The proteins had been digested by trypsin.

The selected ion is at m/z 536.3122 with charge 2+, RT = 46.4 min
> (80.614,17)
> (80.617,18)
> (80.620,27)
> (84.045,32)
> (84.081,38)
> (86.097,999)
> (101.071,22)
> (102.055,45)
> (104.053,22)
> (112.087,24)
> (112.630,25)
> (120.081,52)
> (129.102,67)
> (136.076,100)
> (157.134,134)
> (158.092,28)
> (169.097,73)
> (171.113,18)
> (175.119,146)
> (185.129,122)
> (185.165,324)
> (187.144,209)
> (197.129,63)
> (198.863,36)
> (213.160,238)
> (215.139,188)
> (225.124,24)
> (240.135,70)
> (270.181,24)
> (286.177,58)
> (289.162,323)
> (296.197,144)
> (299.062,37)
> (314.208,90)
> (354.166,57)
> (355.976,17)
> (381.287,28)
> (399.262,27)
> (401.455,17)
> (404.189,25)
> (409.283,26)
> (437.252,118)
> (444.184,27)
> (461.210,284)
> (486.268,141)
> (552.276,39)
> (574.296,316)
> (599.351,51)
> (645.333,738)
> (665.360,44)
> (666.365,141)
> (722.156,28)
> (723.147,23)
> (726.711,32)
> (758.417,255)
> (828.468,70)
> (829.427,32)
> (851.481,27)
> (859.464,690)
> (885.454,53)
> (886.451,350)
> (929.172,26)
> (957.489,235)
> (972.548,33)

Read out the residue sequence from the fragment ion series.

The precursor, m/z 536.3122 with charge state 2+, has neutral mass 1070.610 Da.

y series, read from the C-terminus, starting from water plus a proton (19.018):
y1 175.119: +156.101 = R
y ion 289.162: +114.043 = tentatively N, or G + G
y ion 404.189: +115.027 = D
y ion 461.210: +57.021 = G
y ion 574.296: +113.086 = L/I
y ion 645.333: +71.037 = A
y ion 758.417: +113.084 = L/I
y ion 859.464: +101.047 = T
y ion 972.548: +113.084 = L/I
From the last y ion to the whole peptide (MH+): 99.07 = V

b series, reading in from the N-terminus, initial value a proton (1.007):
b2 213.160: +212.153 = possibly L/I + V (order not shown)
b3 314.208: +101.048 = T

The steps fix VLTLALGD[114.043]R, where a mass stands for residues that they leave open. L stands for leucine or isoleucine, which have the same mass.

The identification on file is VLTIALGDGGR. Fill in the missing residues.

Gap 114.043 -> GG (114.043)
Calculated mass 1070.608 Da; observed 1070.610 Da.

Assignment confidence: confident, 99%
Fragment matches:
m/z 86.097: immonium L/I
m/z 645.333: y7
m/z 859.464: y9
m/z 185.165: a2
m/z 289.162: y3
m/z 574.296: y6
m/z 461.210: y5
m/z 758.417: y8
m/z 213.160: b2
m/z 187.144: int. LT-CO
m/z 215.139: int. LT
m/z 175.119: y1
m/z 296.197: b3-H2O
m/z 157.134: int. IA-CO
m/z 185.129: int. IA
m/z 314.208: b3
m/z 197.129: int. LT-H2O
m/z 286.177: int. TIA
m/z 972.548: y10
m/z 158.092: y1-NH3
m/z 399.262: int. LTIA
m/z 444.184: y5-NH3
m/z 409.283: b4-H2O
m/z 404.189: y4
m/z 112.087: immonium R-NH3
m/z 171.113: int. LG